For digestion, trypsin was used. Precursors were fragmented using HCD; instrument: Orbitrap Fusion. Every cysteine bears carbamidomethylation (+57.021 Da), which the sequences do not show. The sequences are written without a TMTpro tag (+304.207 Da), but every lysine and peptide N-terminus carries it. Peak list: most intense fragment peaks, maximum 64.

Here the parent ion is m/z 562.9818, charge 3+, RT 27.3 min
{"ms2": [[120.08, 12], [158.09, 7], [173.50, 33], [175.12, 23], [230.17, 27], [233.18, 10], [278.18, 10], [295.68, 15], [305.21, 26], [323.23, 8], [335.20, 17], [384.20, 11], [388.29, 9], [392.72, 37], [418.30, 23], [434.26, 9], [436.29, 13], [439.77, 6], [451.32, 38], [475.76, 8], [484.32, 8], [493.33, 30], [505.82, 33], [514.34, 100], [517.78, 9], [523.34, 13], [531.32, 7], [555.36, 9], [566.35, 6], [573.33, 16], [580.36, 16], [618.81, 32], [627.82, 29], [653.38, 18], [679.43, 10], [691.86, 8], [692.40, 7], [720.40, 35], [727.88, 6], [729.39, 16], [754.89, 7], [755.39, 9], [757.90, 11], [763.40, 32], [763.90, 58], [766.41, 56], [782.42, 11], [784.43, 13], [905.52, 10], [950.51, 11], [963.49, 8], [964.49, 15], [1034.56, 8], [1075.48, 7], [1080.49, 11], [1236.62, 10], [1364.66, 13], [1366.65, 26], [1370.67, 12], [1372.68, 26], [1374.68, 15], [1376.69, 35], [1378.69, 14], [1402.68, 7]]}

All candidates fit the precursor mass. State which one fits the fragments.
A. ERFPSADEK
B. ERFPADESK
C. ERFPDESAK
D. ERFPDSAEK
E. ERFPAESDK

E.

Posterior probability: 99%
Marked peaks: 120.08 immonium F | 295.68 b2++ | 305.21 whole tag | 434.26 b1 | 451.32 y1 | 475.76 y6++ | 517.78 b6++ | 566.35 y2 | 573.33 b2-NH3 | 618.81 b8++ | 653.38 y3 | 720.40 b3-NH3 | 782.42 y4 | 905.52 b5 | 950.51 y6 | 1034.56 b6 | 1236.62 b8